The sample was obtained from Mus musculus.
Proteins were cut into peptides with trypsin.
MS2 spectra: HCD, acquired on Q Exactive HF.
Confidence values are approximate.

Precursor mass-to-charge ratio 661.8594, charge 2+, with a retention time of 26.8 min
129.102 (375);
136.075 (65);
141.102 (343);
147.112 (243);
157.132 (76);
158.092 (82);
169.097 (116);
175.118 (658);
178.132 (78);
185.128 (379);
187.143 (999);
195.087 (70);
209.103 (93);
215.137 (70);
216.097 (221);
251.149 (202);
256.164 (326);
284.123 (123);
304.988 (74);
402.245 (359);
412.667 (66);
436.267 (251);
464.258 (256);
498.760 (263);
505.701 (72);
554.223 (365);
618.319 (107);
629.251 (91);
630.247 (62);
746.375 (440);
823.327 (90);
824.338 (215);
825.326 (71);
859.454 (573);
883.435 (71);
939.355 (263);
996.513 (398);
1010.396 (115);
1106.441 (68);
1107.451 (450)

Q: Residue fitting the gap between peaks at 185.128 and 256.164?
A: Peak-to-peak difference 71.036; matches alanine (A), residue mass 71.037.

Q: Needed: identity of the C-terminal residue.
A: Residue: arginine (R).

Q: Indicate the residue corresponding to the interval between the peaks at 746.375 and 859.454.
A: Taking the difference yields 113.079, in agreement with leucine or isoleucine (L/I), residue mass 113.084.

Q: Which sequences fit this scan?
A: IAAAHLQTDVQR, probability 0.99

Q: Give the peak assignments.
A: 157.132 a2+, 158.092 y1-NH3+, 175.118 y1+, 185.128 b2+, 209.103 AH internal, 251.149 HL internal, 256.164 b3+, 402.245 y3+, 436.267 a5+, 464.258 b5+, 498.760 y8++, 618.319 y5+, 746.375 y6+, 859.454 y7+, 996.513 y8+

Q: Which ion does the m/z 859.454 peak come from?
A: m/z 859.454 is y7+: the last 7 residues (LQTDVQR), charge 1+.

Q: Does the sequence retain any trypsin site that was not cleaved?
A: None present.

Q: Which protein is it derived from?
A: Centromere protein O (Cenpo, Q8K015), residues 162 to 173.

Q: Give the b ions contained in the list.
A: b2, b3 and b5.